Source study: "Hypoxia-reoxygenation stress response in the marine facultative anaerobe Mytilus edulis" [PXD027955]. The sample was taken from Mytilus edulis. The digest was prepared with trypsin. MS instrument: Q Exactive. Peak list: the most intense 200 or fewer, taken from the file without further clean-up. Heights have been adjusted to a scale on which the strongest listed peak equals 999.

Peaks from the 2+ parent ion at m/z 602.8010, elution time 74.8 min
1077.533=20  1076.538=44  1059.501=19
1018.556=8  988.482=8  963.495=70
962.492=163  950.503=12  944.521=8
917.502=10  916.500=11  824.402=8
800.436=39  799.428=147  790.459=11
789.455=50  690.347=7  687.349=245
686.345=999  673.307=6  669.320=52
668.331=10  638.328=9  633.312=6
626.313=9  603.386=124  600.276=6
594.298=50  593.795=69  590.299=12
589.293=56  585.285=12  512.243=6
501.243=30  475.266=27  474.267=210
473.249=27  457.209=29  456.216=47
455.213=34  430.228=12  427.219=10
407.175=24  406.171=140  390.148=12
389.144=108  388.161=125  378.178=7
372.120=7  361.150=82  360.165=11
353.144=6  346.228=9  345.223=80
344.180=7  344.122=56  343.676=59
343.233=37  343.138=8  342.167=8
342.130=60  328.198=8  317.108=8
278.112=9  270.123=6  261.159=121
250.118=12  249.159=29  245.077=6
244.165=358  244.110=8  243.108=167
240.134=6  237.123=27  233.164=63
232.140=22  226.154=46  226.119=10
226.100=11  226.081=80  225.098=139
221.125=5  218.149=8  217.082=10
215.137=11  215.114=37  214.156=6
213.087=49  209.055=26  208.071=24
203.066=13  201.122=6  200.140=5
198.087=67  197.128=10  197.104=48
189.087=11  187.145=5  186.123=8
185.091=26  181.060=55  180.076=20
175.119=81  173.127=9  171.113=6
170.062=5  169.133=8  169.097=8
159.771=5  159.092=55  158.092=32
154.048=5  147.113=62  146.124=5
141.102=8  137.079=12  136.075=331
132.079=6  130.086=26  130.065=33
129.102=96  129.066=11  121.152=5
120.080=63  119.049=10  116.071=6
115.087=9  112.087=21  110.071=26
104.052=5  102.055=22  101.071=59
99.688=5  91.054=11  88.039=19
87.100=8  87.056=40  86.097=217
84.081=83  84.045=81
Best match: QNYIPDELGR, 99%
Molecular formula: C52H81N15O18
Mass error: -0.8 ppm
Explained intensity: 67%
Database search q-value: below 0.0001
Protein: Spectrin beta chain (MEDL_33066, A0A8S3SNE2)
Order not shown by the fragments: none
Ion assignments:
ion	m/z
y1+	175.119
y2+	232.140
y3+	345.223
y4+	474.267
y5+	589.293
y6+	686.345
y6++	343.676
y7+	799.428
y8+	962.492
y9+	1076.538
b2+	243.108
b3+	406.171
y1-NH3+	158.092
y3-NH3+	328.198
y6-H2O+	668.331
y6-NH3+	669.320
y9-NH3+	1059.501
b2-H2O+	225.098
b2-NH3+	226.081
b3-H2O+	388.161
b3-NH3+	389.144
b4-H2O+	501.243
a1+	101.071
a2+	215.114
a3+	378.178
p-H2O++	593.795
LG internal	171.113
PD-CO internal	185.091
PD internal	213.087
DE-CO internal	217.082
DE internal	245.077
NY-CO internal	250.118
NY internal	278.112
PDE internal	342.130
IPDE internal	455.213
immonium E-H2O	84.045
immonium L/I	86.097
immonium N	87.056
immonium D	88.039
immonium E	102.055
immonium R-NH3	112.087
immonium Y	136.075
immonium L/I isotope	87.100
immonium Y isotope	137.079
b2-H2O+ isotope	226.100
b2+ isotope	244.110
y6++ isotope	344.180
y3+ isotope	346.228
b3-NH3+ isotope	390.148
b3+ isotope	407.175
y4+ isotope	475.266
y5+ isotope	590.299
p-H2O++ isotope	594.298
y6+ isotope	687.349
y7+ isotope	800.436
y8+ isotope	963.495
y9+ isotope	1077.533